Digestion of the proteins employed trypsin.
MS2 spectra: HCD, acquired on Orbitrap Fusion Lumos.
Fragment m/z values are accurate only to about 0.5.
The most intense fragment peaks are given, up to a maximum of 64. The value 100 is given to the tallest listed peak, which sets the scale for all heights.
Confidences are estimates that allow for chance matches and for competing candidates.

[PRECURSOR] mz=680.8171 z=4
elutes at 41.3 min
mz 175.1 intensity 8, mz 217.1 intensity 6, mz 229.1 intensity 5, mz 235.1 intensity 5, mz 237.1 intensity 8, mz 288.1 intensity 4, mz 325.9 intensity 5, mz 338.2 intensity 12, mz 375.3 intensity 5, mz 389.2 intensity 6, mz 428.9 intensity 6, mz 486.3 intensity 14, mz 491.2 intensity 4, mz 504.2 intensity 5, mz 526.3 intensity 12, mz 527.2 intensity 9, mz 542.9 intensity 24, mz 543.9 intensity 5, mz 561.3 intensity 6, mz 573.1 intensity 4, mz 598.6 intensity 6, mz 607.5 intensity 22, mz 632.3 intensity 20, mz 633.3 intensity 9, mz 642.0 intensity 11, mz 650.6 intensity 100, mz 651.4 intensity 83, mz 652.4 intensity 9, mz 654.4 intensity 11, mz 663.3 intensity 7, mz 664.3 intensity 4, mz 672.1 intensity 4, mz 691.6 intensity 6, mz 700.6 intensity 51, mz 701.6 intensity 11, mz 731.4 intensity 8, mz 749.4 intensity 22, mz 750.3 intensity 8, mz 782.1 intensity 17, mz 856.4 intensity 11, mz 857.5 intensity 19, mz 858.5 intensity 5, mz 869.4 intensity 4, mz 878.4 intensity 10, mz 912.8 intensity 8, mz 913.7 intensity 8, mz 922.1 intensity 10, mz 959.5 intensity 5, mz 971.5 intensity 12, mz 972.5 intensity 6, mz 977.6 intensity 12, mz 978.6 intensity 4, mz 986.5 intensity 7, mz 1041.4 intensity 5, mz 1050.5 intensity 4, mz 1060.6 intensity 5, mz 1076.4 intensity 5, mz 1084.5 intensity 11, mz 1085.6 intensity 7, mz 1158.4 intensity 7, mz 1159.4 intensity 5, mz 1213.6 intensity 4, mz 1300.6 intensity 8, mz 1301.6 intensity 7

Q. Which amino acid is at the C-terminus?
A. R = arginine.

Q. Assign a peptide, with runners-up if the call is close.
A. VHTPSGAVEEC[Trioxidation]YVSELDSDKHTIR
Estimated confidence: probable
Could also be: none in contention

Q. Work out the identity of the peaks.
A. y1+ = 175.1 | b2+ = 237.1 | y2+ = 288.1 | b3+ = 338.2 | b8++ = 375.3 | y3+ = 389.2 | y7++ = 428.9 | y8++ = 486.3 | y4+ = 526.3 | y9++ = 542.9 | b6-H2O+ = 561.3 | y10++ = 607.5 | b7-H2O+ = 632.3 | b7-H2O+ 13C = 633.3 | y5+ = 654.4 | y12++ = 700.6 | b8-H2O+ = 731.4 | b8+ = 749.4 | b8+ 13C = 750.3 | y13++ = 782.1 | y7+ = 856.4 | y14++ = 857.5 | b9+ = 878.4 | y15++ = 922.1 | y8+ = 971.5 | y8+ 13C = 972.5 | y16-H2O++ = 977.6 | y16++ = 986.5 | y9+ = 1084.5 | y9+ 13C = 1085.6 | b11+ = 1158.4 | b11+ 13C = 1159.4 | y10+ = 1213.6 | y11+ = 1300.6 | y11+ 13C = 1301.6

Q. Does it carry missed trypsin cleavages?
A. Count: 1. Location: after K20.